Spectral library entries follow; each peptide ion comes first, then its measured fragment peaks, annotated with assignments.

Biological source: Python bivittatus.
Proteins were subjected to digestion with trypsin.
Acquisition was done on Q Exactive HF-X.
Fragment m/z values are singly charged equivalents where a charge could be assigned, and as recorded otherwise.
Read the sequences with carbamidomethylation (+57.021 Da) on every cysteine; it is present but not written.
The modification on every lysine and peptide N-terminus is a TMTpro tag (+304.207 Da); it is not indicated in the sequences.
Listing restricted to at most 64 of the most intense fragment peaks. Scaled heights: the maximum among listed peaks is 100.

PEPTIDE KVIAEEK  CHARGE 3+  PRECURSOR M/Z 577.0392
110.07 8
230.17 30
232.18 6
233.18 14
305.21 25 intact tag
323.23 6
388.29 10
430.19 7
433.27 10
451.32 26 y1
575.38 6 b5++
580.36 11 y2
582.40 7
607.41 6
652.47 5
676.45 8
679.46 5
681.46 6
709.40 12 y3
709.52 6 a1
720.50 5
737.52 21 b1
780.44 26 y4
788.49 4
789.53 10
793.55 4
794.55 9
808.59 9 a2
836.58 23 b2
860.57 5
865.59 5
893.53 14 y5
921.67 5 a3
949.67 20 b3
989.61 4
991.62 5
992.60 12 y6
993.62 8
995.63 6
997.64 7
998.64 10
1020.70 11 b4
1118.65 6
1122.67 6
1151.76 18
1268.77 8
1278.79 7 b6
1296.80 4
1335.79 8
1343.82 12
1389.80 9
1398.84 5
1406.83 11
1408.83 39
1412.85 6
1414.85 20
1416.86 12
1417.87 31
1420.87 15
1424.90 8
1499.94 7
1550.95 4
1568.97 59
1572.98 100
Estimated probability: 99%